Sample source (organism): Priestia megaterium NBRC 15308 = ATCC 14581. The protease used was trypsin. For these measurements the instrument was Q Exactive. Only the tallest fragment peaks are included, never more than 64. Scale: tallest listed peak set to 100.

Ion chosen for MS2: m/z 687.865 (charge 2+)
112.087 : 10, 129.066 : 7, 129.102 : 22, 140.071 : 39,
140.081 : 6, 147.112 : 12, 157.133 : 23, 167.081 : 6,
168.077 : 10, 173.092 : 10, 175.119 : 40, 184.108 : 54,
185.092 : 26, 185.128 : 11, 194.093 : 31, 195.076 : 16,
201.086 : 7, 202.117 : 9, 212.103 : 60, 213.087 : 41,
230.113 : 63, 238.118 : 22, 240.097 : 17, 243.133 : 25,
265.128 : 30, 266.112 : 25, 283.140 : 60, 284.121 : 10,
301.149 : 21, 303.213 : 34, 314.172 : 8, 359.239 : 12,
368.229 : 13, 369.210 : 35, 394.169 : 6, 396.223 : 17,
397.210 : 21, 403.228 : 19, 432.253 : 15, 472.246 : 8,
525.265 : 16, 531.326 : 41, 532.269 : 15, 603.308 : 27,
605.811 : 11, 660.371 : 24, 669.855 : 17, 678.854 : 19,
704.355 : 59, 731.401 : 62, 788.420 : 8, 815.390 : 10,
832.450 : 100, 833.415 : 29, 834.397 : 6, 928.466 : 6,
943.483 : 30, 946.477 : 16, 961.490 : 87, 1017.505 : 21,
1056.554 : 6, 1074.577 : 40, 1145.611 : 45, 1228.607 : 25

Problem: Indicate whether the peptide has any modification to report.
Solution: No, none.

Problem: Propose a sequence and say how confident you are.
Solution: QTALETAEVERK, probability 0.99

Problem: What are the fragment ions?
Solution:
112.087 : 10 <immonium R-NH3>, 129.066 : 7 <unknown>, 129.102 : 22 <y(1)-H2O>, 140.071 : 39 <unknown>,
140.081 : 6 <unknown>, 147.112 : 12 <y(1)>, 157.133 : 23 <int(AL-CO)>, 167.081 : 6 <unknown>,
168.077 : 10 <unknown>, 173.092 : 10 <int(TA)>, 175.119 : 40 <unknown>, 184.108 : 54 <unknown>,
185.092 : 26 <unknown>, 185.128 : 11 <int(AL)>, 194.093 : 31 <unknown>, 195.076 : 16 <unknown>,
201.086 : 7 <int(AE)>, 202.117 : 9 <a(2)>, 212.103 : 60 <b(2)-H2O>, 213.087 : 41 <b(2)-NH3>,
230.113 : 63 <b(2)>, 238.118 : 22 <unknown>, 240.097 : 17 <unknown>, 243.133 : 25 <int(LE)>,
265.128 : 30 <unknown>, 266.112 : 25 <unknown>, 283.140 : 60 <b(3)-H2O>, 284.121 : 10 <b(3)-NH3>,
301.149 : 21 <b(3)>, 303.213 : 34 <y(2)>, 314.172 : 8 <int(ALE)>, 359.239 : 12 <unknown>,
368.229 : 13 <unknown>, 369.210 : 35 <unknown>, 394.169 : 6 <unknown>, 396.223 : 17 <b(4)-H2O>,
397.210 : 21 <b(4)-NH3>, 403.228 : 19 <unknown>, 432.253 : 15 <y(3)>, 472.246 : 8 <y(8)-H2O^2>,
525.265 : 16 <b(5)-H2O>, 531.326 : 41 <y(4)>, 532.269 : 15 <unknown>, 603.308 : 27 <unknown>,
605.811 : 11 <b(11)-H2O^2>, 660.371 : 24 <y(5)>, 669.855 : 17 <unknown>, 678.854 : 19 <parent-H2O^2>,
704.355 : 59 <unknown>, 731.401 : 62 <y(6)>, 788.420 : 8 <unknown>, 815.390 : 10 <unknown>,
832.450 : 100 <y(7)>, 833.415 : 29 <unknown>, 834.397 : 6 <unknown>, 928.466 : 6 <unknown>,
943.483 : 30 <unknown>, 946.477 : 16 <unknown>, 961.490 : 87 <y(8)>, 1017.505 : 21 <unknown>,
1056.554 : 6 <unknown>, 1074.577 : 40 <y(9)>, 1145.611 : 45 <y(10)>, 1228.607 : 25 <b(11)>

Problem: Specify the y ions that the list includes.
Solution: y1, y2, y3, y4, y5, y6, y7, y8, y9 and y10.

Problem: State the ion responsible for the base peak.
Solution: The peak at m/z 832.450 is the ion y(7), which here means the last 7 residues (TAEVERK), charge 1+.